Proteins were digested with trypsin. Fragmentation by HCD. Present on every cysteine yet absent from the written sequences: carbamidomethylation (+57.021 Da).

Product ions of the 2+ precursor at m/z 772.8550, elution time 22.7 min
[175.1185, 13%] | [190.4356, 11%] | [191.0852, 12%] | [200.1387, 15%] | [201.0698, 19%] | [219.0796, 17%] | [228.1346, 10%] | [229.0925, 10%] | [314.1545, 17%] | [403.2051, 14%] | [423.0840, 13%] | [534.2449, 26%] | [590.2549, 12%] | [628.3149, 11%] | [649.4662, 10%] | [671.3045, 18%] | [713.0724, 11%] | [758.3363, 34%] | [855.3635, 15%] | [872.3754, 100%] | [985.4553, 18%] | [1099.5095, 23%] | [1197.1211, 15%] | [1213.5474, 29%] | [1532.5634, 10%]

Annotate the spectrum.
{"175.1185": "y1 +R", "403.2051": "y3 +NN", "534.2449": "y4 +M", "671.3045": "y5 +H", "758.3363": "y6 +S", "872.3754": "y7 +N", "985.4553": "y8 +I", "1099.5095": "y9 +N", "1213.5474": "y10 +N", "219.0796": "b2 +MS", "201.0698": "b2-H2O", "314.1545": "b3-H2O", "191.0852": "a2", "200.1387": "int(LN-CO)", "228.1346": "int(LN)", "229.0925": "int(NN)"}

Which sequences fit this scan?
1. MSLNNINSHMNNR (99%)